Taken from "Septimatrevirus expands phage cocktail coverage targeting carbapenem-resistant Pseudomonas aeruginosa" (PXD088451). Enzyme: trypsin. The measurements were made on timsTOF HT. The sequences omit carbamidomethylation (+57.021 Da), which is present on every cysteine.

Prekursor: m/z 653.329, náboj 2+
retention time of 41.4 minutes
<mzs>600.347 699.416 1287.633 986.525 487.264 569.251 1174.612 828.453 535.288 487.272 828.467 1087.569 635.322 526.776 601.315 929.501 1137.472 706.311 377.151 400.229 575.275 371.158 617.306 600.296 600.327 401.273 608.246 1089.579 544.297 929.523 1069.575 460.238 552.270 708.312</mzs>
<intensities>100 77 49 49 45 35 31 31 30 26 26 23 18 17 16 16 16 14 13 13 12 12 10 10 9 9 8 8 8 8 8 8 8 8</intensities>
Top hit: MSTGTEVISQPR (0.99)
Modifications: none; Chemical formula: C53H92N16O20S; Measured neutral mass: 1304.643 Da; Order not shown by the fragments: Q10-R12
Identified fragments: 600.347 y5 | 699.416 y6 | 986.525 y9 | 487.264 y4 | 1174.612 y11 | 828.453 y7 | 535.288 y10-H2O++ | 1087.569 y10 | 929.501 y8 | 706.311 b7 | 377.151 b4 | 400.229 y3 | 544.297 y10++ | 1069.575 y10-H2O